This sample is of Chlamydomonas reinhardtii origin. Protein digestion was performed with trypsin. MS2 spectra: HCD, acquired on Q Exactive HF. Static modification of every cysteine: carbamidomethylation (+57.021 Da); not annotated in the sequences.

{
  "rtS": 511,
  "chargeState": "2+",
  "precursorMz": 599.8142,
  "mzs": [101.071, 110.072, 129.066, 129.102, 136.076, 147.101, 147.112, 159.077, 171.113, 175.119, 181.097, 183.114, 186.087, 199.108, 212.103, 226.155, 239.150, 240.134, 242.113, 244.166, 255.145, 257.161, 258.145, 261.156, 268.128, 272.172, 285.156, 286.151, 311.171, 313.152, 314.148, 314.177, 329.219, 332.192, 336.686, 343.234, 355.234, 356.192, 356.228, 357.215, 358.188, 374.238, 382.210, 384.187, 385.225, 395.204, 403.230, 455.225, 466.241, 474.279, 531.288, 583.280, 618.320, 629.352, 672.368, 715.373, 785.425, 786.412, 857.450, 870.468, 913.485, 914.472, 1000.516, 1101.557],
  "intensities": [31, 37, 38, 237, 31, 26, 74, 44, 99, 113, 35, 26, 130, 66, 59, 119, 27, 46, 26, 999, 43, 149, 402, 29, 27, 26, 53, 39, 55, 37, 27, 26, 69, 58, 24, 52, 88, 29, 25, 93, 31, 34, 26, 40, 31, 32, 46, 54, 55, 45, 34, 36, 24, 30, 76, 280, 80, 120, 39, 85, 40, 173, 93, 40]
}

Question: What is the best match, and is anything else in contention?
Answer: GAGVGAAPSGAAAGGK (prob. 99%)

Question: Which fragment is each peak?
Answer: 715.37 y9 | 129.10 y1-H2O | 914.47 y12 | 257.16 a4 | 186.09 b3 | 786.41 y10 | 147.11 y1 | 332.19 y4 | 466.24 b7-H2O | 455.23 int PSGAAA | 285.16 b4 | 403.23 y5 | 240.13 int AAP | 384.19 int PSGAA | 857.45 y11 | 129.07 b2 | 313.15 int APSG | 531.29 y7 | 395.20 b6-H2O | 358.19 y9²⁺ | 101.07 a2 | 261.16 y3 | 242.11 int PSG | 618.32 y8

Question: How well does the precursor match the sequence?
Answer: The computed m/z is 599.8124; the error is therefore +3.0 ppm.

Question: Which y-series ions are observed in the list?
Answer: y1, y3, y4, y5, y7, y8, y9, y10, y11 and y12.

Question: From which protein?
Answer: EF-hand domain-containing protein (CHLRE_14g618750v5, A0A2K3CXT1), residues 455 to 470.

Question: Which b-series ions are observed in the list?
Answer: b2, b3 and b4.